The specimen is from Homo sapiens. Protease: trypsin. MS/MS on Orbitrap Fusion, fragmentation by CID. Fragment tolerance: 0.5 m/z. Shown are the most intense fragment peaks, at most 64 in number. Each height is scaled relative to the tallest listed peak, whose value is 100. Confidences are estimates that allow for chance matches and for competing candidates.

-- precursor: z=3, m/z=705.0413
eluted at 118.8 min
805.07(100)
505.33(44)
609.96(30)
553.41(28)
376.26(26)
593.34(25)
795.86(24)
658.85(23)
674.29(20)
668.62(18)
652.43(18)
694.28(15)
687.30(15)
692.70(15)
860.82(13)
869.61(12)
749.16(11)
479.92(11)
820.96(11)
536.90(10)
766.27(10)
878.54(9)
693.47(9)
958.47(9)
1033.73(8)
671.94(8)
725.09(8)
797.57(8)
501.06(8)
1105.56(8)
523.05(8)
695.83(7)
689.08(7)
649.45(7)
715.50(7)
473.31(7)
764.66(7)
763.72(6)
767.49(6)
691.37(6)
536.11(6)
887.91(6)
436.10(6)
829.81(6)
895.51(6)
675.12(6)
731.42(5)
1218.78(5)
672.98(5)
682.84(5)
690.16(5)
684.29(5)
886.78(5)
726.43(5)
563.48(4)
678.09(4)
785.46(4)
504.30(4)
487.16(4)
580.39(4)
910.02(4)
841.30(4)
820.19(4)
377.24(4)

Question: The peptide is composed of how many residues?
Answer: Peptide length = 13 residues.

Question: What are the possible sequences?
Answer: (+229.16)-PSK(+42.01)MNEFLENFEK(+229.16) (confidence 0.99)

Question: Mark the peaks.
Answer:
m/z 376.26: y1
m/z 505.33: y2
m/z 652.43: y3
m/z 766.27: y4
m/z 895.51: y5
m/z 715.50: b4
m/z 958.47: b6
m/z 479.92: b6++
m/z 1105.56: b7
m/z 553.41: b7++
m/z 609.96: b8++
m/z 674.29: b9++
m/z 731.42: b10++
m/z 805.07: b11++
m/z 869.61: b12++
m/z 795.86: b11-H2O++
m/z 377.24: y1 isotope

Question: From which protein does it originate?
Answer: Protein NipSnap homolog 3A (NIPSNAP3A, Q9UFN0), residues 46 to 58.

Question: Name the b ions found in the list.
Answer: b4, b6, b7, b8, b9, b10, b11 and b12.

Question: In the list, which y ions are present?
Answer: y1, y2, y3, y4 and y5.

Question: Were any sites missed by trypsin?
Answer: It has none.